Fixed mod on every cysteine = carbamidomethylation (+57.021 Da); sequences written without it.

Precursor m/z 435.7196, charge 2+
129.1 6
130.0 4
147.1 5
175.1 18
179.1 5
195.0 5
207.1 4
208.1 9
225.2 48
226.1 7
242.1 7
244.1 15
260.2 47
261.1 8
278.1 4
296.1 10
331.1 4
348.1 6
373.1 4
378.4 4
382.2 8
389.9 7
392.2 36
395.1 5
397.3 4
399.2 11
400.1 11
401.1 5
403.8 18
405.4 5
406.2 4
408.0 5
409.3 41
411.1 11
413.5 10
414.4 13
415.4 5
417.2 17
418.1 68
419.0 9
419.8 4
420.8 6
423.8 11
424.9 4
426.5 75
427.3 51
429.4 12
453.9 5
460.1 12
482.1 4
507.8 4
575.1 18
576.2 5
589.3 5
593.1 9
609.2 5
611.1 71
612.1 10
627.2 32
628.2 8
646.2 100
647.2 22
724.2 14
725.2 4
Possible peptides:
  SHADAELK	very strong, 99%
Mods: none | Calculated monoisotopic mass: 869.4243 Da | Explained intensity: 51% | Bonds covered: 7 of 7 | Protein match: 3'(2'),5'-bisphosphate nucleotidase CysQ (cysQ, Q8XCG6) | Residues: 157-164 | Taxon: Escherichia coli | Residues whose order the peaks leave open: none
Identified fragments: y1 147.1, b2 225.2, y2-H2O 242.1, y2 260.2, b3-H2O 278.1, b3 296.1, y7^2+ 392.2, b4 411.1, precursor-H2O^2+ 426.5, y4 460.1, b5 482.1, y5 575.1, y5 iso1 576.2, b6-H2O 593.1, b6 611.1, b6 iso1 612.1, y6 646.2, y6 iso1 647.2, b7 724.2, b7 iso1 725.2

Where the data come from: The sample was prepared from Escherichia coli. Sample conditions: method: C18 nanoLC, Orbitrap Fusion Lumos, positive mode, DDA CID. Proteolysis was carried out with trypsin. Fragmentation type: CID. Low-resolution MS/MS; allow 0.5 m/z on fragment masses.